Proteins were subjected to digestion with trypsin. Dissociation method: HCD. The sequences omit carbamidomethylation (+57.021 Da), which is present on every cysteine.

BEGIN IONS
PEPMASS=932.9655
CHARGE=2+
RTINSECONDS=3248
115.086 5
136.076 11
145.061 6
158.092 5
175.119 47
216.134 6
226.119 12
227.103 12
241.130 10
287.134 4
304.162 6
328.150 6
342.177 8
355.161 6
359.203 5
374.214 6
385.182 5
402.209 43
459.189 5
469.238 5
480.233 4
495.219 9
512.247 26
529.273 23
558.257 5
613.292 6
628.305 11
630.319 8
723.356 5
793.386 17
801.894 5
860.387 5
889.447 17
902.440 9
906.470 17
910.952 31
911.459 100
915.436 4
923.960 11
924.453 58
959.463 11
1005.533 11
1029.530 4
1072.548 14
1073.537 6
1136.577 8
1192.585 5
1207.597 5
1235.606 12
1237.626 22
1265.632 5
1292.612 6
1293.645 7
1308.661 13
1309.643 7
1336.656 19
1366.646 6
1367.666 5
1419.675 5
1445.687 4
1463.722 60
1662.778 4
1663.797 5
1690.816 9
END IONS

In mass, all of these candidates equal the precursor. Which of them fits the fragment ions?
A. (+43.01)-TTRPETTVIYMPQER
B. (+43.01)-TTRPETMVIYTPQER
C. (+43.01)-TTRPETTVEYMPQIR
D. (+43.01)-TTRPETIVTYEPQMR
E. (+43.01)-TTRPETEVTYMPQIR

(+43.01)-TTRPETMVIYTPQER, choice B. Looking at matched b and y ions, we get 12 for A, 20 for B, 9 for C, 10 for D and 9 for E.

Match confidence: very high
Marked peaks: 136.076 (imm. Y), 145.061 (b1), 158.092 (y1-NH3), 175.119 (y1), 226.119 (int(PQ)), 227.103 (int(PE)), 287.134 (y2-NH3), 304.162 (y2), 328.150 (int(PET)), 355.161 (int(PQE)), 374.214 (a3), 385.182 (b3-NH3), 402.209 (b3), 459.189 (int(PETM)), 480.233 (b8^2+), 512.247 (y4-NH3), 529.273 (y4), 558.257 (int(PETMV)), 613.292 (y5-NH3), 628.305 (b5), 630.319 (y5), 723.356 (y12-H2O^2+), 793.386 (y6), 801.894 (y13-NH3^2+), 860.387 (b7), 889.447 (y7-NH3), 906.470 (y7), 923.960 (parent-H2O^2+), 924.453 (parent-NH3^2+), 959.463 (b8), 1005.533 (y8), 1072.548 (b9), 1136.577 (y9), 1235.606 (b10), 1237.626 (y10), 1308.661 (a11), 1336.656 (b11), 1463.722 (y12), 1690.816 (b14)